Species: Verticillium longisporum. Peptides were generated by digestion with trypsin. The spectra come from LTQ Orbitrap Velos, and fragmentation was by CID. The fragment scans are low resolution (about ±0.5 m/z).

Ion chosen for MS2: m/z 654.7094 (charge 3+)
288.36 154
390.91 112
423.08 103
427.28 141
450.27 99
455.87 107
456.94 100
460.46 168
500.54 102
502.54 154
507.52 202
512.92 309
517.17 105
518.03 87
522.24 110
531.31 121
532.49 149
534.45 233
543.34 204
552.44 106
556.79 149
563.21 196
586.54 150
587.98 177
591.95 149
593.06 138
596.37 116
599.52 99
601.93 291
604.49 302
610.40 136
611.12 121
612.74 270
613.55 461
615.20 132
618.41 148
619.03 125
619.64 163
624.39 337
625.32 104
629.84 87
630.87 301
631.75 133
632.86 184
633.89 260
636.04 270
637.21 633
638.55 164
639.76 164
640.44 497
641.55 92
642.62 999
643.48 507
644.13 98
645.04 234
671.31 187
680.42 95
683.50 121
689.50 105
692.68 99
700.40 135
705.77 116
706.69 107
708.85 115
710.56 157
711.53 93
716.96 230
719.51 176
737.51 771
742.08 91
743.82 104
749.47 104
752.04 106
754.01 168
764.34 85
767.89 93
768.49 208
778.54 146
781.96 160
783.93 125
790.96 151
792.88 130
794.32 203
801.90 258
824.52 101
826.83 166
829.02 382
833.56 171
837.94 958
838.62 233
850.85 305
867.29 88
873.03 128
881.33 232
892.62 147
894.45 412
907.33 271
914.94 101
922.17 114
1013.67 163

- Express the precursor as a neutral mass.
  1961.106 Da, the result of (m/z minus 1.00728) times 3.

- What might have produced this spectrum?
  RATGVVVSSALALGQYTLR [high]

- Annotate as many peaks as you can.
  y4 = 552.44 | y5 = 680.42 | y6 = 737.51 | y12(2+) = 640.44 | b7 = 683.50 | b12(2+) = 556.79 | b13(2+) = 613.55 | b17(2+) = 837.94 | b18(2+) = 894.45 | b13-18(2+) = 604.49 | b17-18(2+) = 829.02

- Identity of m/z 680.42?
  m/z 680.42: y5, the last 5 residues (QYTLR), charge 1+.

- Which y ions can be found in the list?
  y4, y5, y6 and y12.

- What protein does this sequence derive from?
  Patulin synthase like protein (HYQ45_008904, A0A8I2ZLD1), residues 295 to 313 (other genes whose proteins hold it: 1).

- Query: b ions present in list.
  b7, b12, b13, b17 and b18.